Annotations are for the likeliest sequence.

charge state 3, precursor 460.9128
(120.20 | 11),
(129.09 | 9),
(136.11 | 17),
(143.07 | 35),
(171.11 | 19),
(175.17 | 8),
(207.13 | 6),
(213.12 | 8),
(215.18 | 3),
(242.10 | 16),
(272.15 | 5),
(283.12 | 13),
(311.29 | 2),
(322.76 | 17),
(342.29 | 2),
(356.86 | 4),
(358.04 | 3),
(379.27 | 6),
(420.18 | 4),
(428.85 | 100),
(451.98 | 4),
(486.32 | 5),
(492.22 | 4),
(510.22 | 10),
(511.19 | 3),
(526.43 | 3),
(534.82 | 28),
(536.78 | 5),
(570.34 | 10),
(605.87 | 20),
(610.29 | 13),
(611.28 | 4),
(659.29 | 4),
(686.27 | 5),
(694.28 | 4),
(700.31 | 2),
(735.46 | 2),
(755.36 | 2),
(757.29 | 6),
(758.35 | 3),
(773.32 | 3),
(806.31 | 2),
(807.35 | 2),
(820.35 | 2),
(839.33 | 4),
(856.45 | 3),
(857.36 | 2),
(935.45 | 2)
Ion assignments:
| m/z | ion |
|---|---|
| 143.07 | a2 |
| 171.11 | b2 |
| 175.17 | y1 |
| 242.10 | b3 |
| 322.76 | y5(2+) |
| 428.85 | y7(2+) |
| 486.32 | y8(2+) |
| 534.82 | y9(2+) |
| 570.34 | y10(2+) |
| 605.87 | y11(2+) |
| 856.45 | y7 |
| 857.36 | y7 iso1 |
Candidate peptides:
#1 GLAAPDPDLERAR	very high
Chemical formula: C58H97N19O20 | Monoisotopic mass: 1379.7157 Da | Precursor mass error: +0.6 ppm | Bond coverage: 7 of 12 | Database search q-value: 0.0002 | Protein's organism: Mus musculus | Observed mass: 1379.717 Da | Order taken from the database: G1-L2, P7-D8, L9-A12

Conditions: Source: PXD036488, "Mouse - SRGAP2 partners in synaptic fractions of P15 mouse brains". The biological source of the sample is Mus musculus. Sample conditions: strain: Swiss; material: brain synaptic membrane fraction; time: postnatal day 15; extract: co-immunoprecipitation, on-bead tryptic digest. The digesting enzyme was trypsin. Peptides were fragmented with HCD and the spectra were recorded on Orbitrap Fusion. Low-resolution MS/MS; allow 0.5 m/z on fragment masses.